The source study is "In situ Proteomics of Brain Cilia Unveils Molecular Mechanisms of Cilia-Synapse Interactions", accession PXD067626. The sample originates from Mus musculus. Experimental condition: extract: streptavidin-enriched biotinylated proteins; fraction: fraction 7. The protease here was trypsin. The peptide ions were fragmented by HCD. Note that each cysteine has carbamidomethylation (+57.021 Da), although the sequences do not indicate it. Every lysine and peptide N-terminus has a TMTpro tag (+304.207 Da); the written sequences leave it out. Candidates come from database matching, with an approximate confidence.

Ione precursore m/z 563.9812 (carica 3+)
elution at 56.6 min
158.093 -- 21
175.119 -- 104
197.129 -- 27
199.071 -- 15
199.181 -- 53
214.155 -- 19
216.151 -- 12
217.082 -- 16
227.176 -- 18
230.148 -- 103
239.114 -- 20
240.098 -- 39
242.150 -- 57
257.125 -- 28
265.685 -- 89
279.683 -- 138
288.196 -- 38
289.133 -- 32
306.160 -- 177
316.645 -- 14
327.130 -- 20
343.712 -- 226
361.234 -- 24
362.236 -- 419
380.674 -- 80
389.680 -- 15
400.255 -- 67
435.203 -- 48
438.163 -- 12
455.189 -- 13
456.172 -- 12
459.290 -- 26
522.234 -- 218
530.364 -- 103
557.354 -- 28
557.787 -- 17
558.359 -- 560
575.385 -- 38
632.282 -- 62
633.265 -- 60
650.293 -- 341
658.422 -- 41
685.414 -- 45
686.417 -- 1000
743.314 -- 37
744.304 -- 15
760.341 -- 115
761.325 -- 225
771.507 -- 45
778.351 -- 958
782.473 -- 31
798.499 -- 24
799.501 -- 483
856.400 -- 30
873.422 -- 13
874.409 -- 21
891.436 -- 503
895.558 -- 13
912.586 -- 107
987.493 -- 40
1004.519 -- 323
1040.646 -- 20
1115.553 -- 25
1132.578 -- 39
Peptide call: GPVQLIQQSEMR (99%)
Precursor mass error: +0.8 ppm | Share of listed intensity explained: 86% | Backbone bonds with an ion: 11 of 11 | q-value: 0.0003 | Organism: Mus musculus
Peak annotations:
158.093 -- 21 y1-NH3
175.119 -- 104 y1
197.129 -- 27 internal PV
199.071 -- 15 internal SE-H2O
199.181 -- 53 internal LI-CO
214.155 -- 19 internal QL-CO
216.151 -- 12 ?
217.082 -- 16 internal SE
227.176 -- 18 internal LI
230.148 -- 103 ?
239.114 -- 20 ?
240.098 -- 39 ?
242.150 -- 57 internal QL
257.125 -- 28 internal QQ
265.685 -- 89 ?
279.683 -- 138 ?
288.196 -- 38 ?
289.133 -- 32 y2-NH3
306.160 -- 177 y2
316.645 -- 14 y5-H2O^2+
327.130 -- 20 ?
343.712 -- 226 ?
361.234 -- 24 ?
362.236 -- 419 b1
380.674 -- 80 y6-H2O^2+
389.680 -- 15 y6^2+
400.255 -- 67 ?
435.203 -- 48 y3
438.163 -- 12 ?
455.189 -- 13 ?
456.172 -- 12 ?
459.290 -- 26 b2
522.234 -- 218 y4
530.364 -- 103 a3
557.354 -- 28 ?
557.787 -- 17 y9-H2O^2+
558.359 -- 560 b3
575.385 -- 38 ?
632.282 -- 62 y5-H2O
633.265 -- 60 y5-NH3
650.293 -- 341 y5
658.422 -- 41 a4
685.414 -- 45 ?
686.417 -- 1000 b4
743.314 -- 37 ?
744.304 -- 15 ?
760.341 -- 115 y6-H2O
761.325 -- 225 y6-NH3
771.507 -- 45 a5
778.351 -- 958 y6
782.473 -- 31 b5-NH3
798.499 -- 24 ?
799.501 -- 483 b5
856.400 -- 30 ?
873.422 -- 13 y7-H2O
874.409 -- 21 y7-NH3
891.436 -- 503 y7
895.558 -- 13 b6-NH3
912.586 -- 107 b6
987.493 -- 40 y8-NH3
1004.519 -- 323 y8
1040.646 -- 20 b7
1115.553 -- 25 y9-NH3
1132.578 -- 39 y9